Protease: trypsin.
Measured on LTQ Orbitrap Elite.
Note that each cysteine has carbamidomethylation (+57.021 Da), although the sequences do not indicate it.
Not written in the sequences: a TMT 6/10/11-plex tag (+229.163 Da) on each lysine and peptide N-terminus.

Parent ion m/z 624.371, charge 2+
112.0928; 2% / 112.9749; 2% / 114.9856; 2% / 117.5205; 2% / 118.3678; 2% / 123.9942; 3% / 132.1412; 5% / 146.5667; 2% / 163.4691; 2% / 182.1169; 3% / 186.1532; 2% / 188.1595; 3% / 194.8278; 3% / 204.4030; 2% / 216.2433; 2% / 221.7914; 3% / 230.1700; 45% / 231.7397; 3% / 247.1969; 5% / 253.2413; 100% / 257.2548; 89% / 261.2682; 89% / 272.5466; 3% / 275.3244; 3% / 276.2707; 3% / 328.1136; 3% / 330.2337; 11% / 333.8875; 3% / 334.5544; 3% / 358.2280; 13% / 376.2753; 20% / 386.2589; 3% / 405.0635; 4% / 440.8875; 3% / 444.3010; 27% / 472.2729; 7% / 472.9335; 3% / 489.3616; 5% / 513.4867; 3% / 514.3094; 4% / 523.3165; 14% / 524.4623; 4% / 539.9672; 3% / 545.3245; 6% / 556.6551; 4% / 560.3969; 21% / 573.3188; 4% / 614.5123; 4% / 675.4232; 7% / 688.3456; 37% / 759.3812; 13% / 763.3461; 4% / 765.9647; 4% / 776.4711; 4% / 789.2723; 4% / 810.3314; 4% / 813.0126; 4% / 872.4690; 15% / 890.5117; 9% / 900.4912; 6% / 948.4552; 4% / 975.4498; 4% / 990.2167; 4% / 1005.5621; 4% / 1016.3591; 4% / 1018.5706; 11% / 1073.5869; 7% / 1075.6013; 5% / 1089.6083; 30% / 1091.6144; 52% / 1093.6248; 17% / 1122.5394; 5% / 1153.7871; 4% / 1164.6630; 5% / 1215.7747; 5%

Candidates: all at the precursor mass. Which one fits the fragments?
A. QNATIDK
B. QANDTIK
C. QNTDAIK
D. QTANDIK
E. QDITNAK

C, QNTDAIK. b and y ions with a match: 6 for A, 6 for B, 12 for C, 6 for D and 4 for E.

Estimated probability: 0.99
Assignments: intact tag (230.17); a(1) (330.23); b(1) (358.23); y(1) (376.28); b(2) (472.27); y(2) (489.36); a(3) (545.32); y(3) (560.40); b(3) (573.32); y(4) (675.42); b(4) (688.35); b(5) (759.38); y(5) (776.47); b(6) (872.47); y(6) (890.51)